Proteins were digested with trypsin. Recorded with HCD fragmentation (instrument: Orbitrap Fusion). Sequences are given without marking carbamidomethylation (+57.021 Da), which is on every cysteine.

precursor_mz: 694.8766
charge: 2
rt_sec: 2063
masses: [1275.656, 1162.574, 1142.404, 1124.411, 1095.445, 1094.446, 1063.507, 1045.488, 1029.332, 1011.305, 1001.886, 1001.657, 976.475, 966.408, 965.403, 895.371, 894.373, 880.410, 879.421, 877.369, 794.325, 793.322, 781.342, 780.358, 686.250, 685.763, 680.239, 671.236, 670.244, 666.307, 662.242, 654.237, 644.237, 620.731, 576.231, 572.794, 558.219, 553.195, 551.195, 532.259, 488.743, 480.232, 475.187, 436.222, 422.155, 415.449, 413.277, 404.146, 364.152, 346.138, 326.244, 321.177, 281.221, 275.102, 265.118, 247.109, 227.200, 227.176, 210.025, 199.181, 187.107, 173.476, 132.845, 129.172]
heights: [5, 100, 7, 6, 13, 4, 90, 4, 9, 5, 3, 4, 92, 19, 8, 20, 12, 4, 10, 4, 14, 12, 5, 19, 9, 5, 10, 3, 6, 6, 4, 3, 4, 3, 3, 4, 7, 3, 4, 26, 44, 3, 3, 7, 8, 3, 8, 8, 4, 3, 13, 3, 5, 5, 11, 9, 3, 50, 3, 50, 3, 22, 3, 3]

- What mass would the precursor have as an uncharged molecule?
  Take the m/z, subtract 1.00728, multiply what remains by 2, and you get 1387.739 Da.

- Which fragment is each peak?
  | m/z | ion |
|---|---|
| 1162.574 | y11 |
| 976.475 | y9 |
| 1063.507 | y10 |
| 199.181 | a2 |
| 227.176 | b2 |
| 488.743 | y9(2+) |
| 532.259 | y10(2+) |
| 780.358 | y7 |
| 326.244 | b3 |
| 879.421 | y8 |
| 413.277 | b4 |
| 436.222 | y4 |
| 666.307 | y6 |
| 1275.656 | y12 |
| 1045.488 | y10-H2O |
| 572.794 | y11-H2O(2+) |
| 187.107 | internal VS |
| 480.232 | y9-NH3(2+) |

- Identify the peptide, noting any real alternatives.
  {"IIVSPVNTESAMK": "confident, 99%"}

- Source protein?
  60S ribosomal protein L25 (rpl25a, B6K6H2), residues 61 to 73; the same sequence is also encoded elsewhere (other genes: 1).

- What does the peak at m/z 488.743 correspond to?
  The signal at m/z 488.743 corresponds to y9(2+), namely the last 9 residues (PVNTESAMK), charge 2+.

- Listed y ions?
  y4, y6, y7, y8, y9, y10, y11 and y12.

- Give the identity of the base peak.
  Peak at m/z 1162.574, assigned y11: the last 11 residues (VSPVNTESAMK), charge 1+.